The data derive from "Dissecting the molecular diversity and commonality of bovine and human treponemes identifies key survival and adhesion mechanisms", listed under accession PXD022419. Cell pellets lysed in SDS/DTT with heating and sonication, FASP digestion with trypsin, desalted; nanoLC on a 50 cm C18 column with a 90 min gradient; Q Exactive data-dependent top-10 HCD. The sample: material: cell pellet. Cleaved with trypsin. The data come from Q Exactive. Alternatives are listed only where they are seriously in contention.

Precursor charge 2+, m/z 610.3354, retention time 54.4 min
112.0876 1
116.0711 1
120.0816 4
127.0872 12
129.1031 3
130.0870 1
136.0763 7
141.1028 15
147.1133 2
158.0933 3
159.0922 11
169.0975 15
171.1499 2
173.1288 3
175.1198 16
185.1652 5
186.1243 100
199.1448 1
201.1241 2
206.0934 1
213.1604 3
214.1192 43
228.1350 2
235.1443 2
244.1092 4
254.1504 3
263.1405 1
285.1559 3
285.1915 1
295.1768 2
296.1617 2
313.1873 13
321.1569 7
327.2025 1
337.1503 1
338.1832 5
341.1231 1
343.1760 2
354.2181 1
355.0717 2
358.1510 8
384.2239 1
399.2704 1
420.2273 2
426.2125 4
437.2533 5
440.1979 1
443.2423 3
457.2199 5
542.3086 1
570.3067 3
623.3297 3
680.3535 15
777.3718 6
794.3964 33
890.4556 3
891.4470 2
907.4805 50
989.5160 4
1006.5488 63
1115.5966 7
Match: NVVLNGWVYR
Estimated confidence: 0.99
Mods: none
Molecular formula: C57H86N16O14
Error: +4.3 ppm
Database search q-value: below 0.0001
Stretches of unproven order: N1-V2
Marked peaks: immonium R-NH3 = 112.09; immonium Y = 136.08; y1-NH3 = 158.09; immonium W = 159.09; internal VV-CO = 171.15; y1 = 175.12; internal VL-CO = 185.17; a2 = 186.12; internal VV = 199.14; internal VL = 213.16; b2 = 214.12; internal LN = 228.14; internal VY-CO = 235.14; internal GW = 244.11; internal VY = 263.14; internal LNG = 285.16; a3 = 285.19; b3-H2O = 295.18; b3-NH3 = 296.16; b3 = 313.19; y2-NH3 = 321.16; internal VLN = 327.20; y2 = 338.18; internal GWV = 343.18; internal NGW = 358.15; internal VLNG = 384.22; y3-NH3 = 420.23; y3 = 437.25; internal NGWV = 457.22; y4 = 623.33; y5 = 680.35; y6-NH3 = 777.37; y6 = 794.40; y7-NH3 = 890.46; y7 = 907.48; y8-NH3 = 989.52; y8 = 1006.55